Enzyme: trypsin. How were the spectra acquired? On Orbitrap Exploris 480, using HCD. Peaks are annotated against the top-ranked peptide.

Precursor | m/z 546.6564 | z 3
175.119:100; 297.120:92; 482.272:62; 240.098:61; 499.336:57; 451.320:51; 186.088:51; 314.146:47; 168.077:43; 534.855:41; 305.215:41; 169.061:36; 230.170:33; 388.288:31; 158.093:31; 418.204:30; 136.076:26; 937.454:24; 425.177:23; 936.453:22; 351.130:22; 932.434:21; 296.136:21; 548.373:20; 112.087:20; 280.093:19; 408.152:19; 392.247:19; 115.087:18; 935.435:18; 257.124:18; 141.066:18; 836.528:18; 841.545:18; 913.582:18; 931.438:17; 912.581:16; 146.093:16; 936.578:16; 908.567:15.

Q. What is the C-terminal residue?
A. Lysine, i.e. K.

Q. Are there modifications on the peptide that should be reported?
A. Yes, report a TMTpro tag on K9 and a TMTpro tag on K10.

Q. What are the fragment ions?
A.
m/z 451.320: y1 +K[TMTpro]
m/z 499.336: y4++ +GGK[TMTpro]
m/z 534.855: y5++ +A
m/z 186.088: b2 +QG
m/z 314.146: b3 +Q
m/z 168.077: b2-H2O
m/z 169.061: b2-NH3
m/z 296.136: b3-H2O
m/z 297.120: b3-NH3
m/z 425.177: b4-NH3
m/z 158.093: a2
m/z 257.124: int QAG
m/z 305.215: cleaved tag

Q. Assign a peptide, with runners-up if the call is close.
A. QGQQQAGGK[TMTpro]K[TMTpro] (99%)